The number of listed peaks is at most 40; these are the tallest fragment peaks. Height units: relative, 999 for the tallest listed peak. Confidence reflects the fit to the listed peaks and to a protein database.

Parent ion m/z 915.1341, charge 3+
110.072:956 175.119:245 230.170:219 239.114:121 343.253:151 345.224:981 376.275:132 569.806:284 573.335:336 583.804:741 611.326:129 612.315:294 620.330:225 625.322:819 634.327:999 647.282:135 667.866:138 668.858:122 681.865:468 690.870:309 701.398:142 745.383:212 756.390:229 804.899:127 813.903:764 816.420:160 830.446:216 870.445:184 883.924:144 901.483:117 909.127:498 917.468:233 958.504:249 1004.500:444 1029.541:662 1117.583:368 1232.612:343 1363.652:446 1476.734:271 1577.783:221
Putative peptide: [TMT6plex]-LASAEEAGAHTIMDLSTAGDLDGIR (confidence 99%)
Mods: a TMT 6/10/11-plex tag on the N-terminus; Theoretical neutral mass: 2742.3697 Da; Error: +3.9 ppm; Share of listed intensity explained: 88%; Measured neutral mass: 2742.380 Da
Peaks accounted for: 634.327 is b11++, 345.224 is y3, 110.072 is Imm-H, 625.322 is b11-H2O++, 813.903 is b14++, 583.804 is b10++, 1029.541 is b9, 909.127 is precursor-H2O+++, 681.865 is b12-H2O++, 1363.652 is y13, 1004.500 is y10, 1117.583 is y11, 1232.612 is y12, 573.335 is y5, 690.870 is b12++, 1476.734 is y14, 958.504 is b8, 175.119 is y1, 917.468 is y9, 756.390 is b13++, 1577.783 is y15, 230.170 is tag ion, 830.446 is b6, 745.383 is y7, 870.445 is b15++, 816.420 is y8, 343.253 is b1, 701.398 is b5, 804.899 is b14-H2O++, 239.114 is HT internal, 901.483 is b7

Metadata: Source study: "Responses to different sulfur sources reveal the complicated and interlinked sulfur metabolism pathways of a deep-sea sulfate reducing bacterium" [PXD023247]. Organism: Oceanidesulfovibrio marinus. Conditions of this sample: run type: fraction series; strain: CS1; material: cells. Peptides were generated by digestion with trypsin. The measurements used Q Exactive Plus as the mass spectrometer and HCD for fragmentation.